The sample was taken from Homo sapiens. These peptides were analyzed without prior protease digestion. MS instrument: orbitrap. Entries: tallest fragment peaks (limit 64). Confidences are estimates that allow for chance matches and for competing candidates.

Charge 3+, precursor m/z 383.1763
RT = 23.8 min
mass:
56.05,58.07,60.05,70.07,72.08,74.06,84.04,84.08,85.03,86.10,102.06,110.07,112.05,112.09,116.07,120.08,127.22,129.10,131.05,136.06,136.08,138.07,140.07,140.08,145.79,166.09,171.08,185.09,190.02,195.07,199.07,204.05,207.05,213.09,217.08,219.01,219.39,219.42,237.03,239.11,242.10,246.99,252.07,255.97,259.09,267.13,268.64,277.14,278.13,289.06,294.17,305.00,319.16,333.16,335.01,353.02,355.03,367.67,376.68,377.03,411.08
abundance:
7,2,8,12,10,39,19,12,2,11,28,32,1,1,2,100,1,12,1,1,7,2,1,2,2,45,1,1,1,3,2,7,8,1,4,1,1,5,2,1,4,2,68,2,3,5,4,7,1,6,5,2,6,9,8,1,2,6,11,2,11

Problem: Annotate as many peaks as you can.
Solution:
m/z 166.09: y1
m/z 267.13: y2
m/z 294.17: b2
m/z 268.64: b5++
m/z 333.16: b6++
m/z 376.68: b7++
m/z 277.14: b2-NH3
m/z 367.67: b7-H2O++
m/z 60.05: imm(S)
m/z 74.06: imm(T)
m/z 84.04: imm(E-H2O)
m/z 102.06: imm(E)
m/z 110.07: imm(H)
m/z 112.09: imm(R-NH3)
m/z 120.08: imm(F)

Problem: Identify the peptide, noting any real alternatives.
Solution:
1) HRQGGESETF - secure

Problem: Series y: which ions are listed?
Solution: y1 and y2.